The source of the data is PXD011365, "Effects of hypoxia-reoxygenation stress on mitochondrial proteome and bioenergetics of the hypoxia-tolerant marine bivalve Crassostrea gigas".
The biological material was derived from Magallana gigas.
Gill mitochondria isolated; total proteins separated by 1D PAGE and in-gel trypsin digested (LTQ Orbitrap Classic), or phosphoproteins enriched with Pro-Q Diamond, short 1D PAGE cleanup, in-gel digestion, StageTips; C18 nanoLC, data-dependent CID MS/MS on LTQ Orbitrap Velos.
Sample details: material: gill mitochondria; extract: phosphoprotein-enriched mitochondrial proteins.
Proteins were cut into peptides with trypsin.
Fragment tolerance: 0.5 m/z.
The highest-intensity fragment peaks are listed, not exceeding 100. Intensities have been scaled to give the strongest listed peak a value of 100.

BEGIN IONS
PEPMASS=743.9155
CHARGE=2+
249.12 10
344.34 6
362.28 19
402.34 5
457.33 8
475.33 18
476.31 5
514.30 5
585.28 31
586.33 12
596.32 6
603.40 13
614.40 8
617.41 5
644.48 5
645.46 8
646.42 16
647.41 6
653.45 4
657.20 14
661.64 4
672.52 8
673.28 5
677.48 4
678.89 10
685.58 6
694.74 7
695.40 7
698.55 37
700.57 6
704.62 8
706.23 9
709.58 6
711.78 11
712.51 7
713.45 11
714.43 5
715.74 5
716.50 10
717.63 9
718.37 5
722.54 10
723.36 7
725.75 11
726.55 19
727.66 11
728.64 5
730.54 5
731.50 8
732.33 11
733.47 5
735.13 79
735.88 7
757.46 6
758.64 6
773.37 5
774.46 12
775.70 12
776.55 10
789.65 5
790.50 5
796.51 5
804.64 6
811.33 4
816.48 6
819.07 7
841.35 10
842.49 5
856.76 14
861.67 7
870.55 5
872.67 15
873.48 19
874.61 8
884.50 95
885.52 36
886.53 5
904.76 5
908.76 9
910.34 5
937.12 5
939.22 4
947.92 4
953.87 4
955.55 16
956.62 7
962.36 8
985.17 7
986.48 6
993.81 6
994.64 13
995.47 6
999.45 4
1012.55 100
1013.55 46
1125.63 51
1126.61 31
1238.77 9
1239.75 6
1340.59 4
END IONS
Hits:
1. M(ox)TILGAPAVEEVIK	0.99
Share of listed intensity explained: 52% | Bond coverage: 8 of 13 | Precursor neutral mass: 1485.816 Da | Order taken from the database: M1-T2, P7-A8, E11-K14
Fragment annotation:
  617.41 y(5)
  716.50 y(6)
  884.50 y(8)
  955.55 y(9)
  1012.55 y(10)
  1125.63 y(11)
  1238.77 y(12)
  249.12 b(2)
  362.28 b(3)
  475.33 b(4)
  603.40 b(6)
  870.55 b(9)
  999.45 b(10)
  994.64 y(10)-H2O
  457.33 b(4)-H2O
  514.30 b(5)-H2O
  585.28 b(6)-H2O
  735.13 p-H2O²⁺
  476.31 b(4) M+1
  586.33 b(6)-H2O M+1
  885.52 y(8) M+1
  956.62 y(9) M+1
  1013.55 y(10) M+1
  1126.61 y(11) M+1
  1239.75 y(12) M+1